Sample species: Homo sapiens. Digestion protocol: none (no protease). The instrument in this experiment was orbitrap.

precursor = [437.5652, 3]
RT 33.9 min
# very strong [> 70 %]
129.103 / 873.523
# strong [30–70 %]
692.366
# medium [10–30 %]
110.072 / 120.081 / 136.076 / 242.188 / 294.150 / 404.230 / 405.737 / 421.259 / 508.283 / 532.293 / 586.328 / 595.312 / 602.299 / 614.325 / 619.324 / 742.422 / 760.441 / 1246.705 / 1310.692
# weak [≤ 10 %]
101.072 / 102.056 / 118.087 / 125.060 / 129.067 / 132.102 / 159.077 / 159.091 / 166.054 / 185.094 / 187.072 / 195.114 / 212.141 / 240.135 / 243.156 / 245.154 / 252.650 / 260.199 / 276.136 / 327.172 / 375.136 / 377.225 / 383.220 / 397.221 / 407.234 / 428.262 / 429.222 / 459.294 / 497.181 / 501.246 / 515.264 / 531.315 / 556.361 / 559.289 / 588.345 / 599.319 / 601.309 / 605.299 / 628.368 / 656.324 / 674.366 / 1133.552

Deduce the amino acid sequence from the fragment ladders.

With a charge of 3+, the precursor at m/z 437.5652 amounts to 1309.674 Da as a neutral molecule.

Beginning at water plus a proton (19.018), read the y ions from the C-terminus:
y1 166.054: +147.036 = M(+15.99)
y2 294.150: +128.096 = K
y3 407.234: +113.084 = L/I
y4 508.283: +101.049 = T
y5 595.312: +87.029 = S
y6 692.366: +97.054 = P
How far from the last y ion to MH+? 618.32 = a gap (residues unknown)

Stepping through the b ions from the N-terminus, beginning from a proton (1.007):
b(n) 404.230: +403.223 = a gap (residues unknown)
b(n) 532.293: +128.063 = Q
b(n) 619.324: +87.031 = S

Partial sequence: [403.223]QSPSTLKM[Oxidation]. L = Leu or Ile.

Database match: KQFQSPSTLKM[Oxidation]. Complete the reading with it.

KQF weighs 403.222, for the gap of 403.223.
Peptide mass: 1309.670 Da (calculated).

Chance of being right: 99%
Peak identities: 101.072 -> immonium Q | 102.056 -> y1-CH4SO | 120.081 -> immonium F | 166.054 -> y1 | 240.135 -> b2-NH3 | 294.150 -> y2 | 404.230 -> b3 | 407.234 -> y3 | 508.283 -> y4 | 515.264 -> b4-NH3 | 531.315 -> y5-CH4SO | 532.293 -> b4 | 595.312 -> y5 | 601.309 -> b5-H2O | 602.299 -> b5-NH3 | 619.324 -> b5 | 628.368 -> y6-CH4SO | 674.366 -> y6-H2O | 692.366 -> y6